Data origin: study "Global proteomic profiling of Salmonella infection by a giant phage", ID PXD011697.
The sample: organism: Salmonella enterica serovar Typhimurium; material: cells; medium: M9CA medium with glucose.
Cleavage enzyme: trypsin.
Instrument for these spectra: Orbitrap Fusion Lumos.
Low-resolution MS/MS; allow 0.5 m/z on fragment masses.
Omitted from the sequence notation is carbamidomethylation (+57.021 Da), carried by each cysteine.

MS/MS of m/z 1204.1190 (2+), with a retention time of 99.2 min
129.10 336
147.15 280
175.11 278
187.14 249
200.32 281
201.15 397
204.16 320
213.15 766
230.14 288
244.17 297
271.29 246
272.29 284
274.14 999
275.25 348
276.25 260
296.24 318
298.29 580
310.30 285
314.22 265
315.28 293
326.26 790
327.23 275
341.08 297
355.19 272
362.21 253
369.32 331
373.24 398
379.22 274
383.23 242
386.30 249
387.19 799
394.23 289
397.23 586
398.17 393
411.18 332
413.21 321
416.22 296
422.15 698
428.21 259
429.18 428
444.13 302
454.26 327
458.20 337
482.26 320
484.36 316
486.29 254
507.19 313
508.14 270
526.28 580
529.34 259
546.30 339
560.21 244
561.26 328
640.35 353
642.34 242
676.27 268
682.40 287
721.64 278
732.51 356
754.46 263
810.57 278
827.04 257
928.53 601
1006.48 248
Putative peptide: LCLVTDATAPAGANIEQFIFAGK
Reliability: toss-up
Other possibilities: ICLVTDATAPAGANIEQFIFAGK [toss-up]
Observed mass: 2406.223 Da
Peak assignments for the leading candidate:
m/z 147.15: y1
m/z 204.16: y2
m/z 422.15: y4
m/z 682.40: y6
m/z 810.57: y7
m/z 274.14: b2
m/z 387.19: b3
m/z 486.29: b4
m/z 129.10: y1-H2O
m/z 187.14: y2-NH3